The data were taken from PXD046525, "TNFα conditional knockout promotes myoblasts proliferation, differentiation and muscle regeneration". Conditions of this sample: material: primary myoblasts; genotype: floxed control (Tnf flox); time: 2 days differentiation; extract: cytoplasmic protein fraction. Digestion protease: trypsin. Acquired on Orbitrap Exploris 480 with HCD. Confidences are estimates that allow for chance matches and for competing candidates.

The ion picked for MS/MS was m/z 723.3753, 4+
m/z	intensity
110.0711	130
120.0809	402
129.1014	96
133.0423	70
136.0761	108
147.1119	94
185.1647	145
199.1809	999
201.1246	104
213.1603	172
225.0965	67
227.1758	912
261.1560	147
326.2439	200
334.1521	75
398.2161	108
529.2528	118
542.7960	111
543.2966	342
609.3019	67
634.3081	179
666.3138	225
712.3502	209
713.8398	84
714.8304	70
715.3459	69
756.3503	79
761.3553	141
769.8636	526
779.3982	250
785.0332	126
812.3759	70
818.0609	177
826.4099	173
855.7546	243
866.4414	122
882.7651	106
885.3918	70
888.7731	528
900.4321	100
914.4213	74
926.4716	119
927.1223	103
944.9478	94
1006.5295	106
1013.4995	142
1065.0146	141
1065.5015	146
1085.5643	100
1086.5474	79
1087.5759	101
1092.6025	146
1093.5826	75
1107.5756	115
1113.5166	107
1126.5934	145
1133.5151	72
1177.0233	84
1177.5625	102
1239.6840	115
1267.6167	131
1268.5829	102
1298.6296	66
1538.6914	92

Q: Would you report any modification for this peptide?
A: Yes. Present: deamidation on N13 and carbamidomethylation on C16.

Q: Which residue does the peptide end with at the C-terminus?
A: K, that is, lysine.

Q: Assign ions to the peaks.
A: 147.11 (y1 +K); 261.16 (y2 +N); 398.22 (y3 +H); 529.25 (y4 +M); 666.31 (y5 +H); 779.40 (y6 +I); 1006.53 (y8 +NI); 1107.58 (y9 +T); 1267.62 (y10 +C[Carbamidomethyl]); 634.31 (y10++); 712.35 (y12++ +GV); 1538.69 (y13 +N[Deamidated]); 769.86 (y13++); 826.41 (y14++ +L); 1065.01 (y18++); 1133.52 (y19++ +H); 1177.02 (y20++ +S); 785.03 (y20+++); 818.06 (y21+++ +V); 855.75 (y22+++ +L); 888.77 (y23+++ +V); 926.47 (y24+++ +L); 227.18 (b2 +IL); 326.24 (b3 +V); 1092.60 (b10); 1239.68 (b11 +F); 129.10 (y1-H2O); 761.36 (y13-NH3++); 199.18 (a2); 185.16 (internal LV-CO); 213.16 (internal LV); 225.10 (internal SH); 110.07 (imm(H)); 120.08 (imm(F)); 133.04 (imm(C(cam)))

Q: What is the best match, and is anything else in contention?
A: ILVLVSHSQDFLN[Deamidated]GVC[Carbamidomethyl]TNIIHMHNK 99%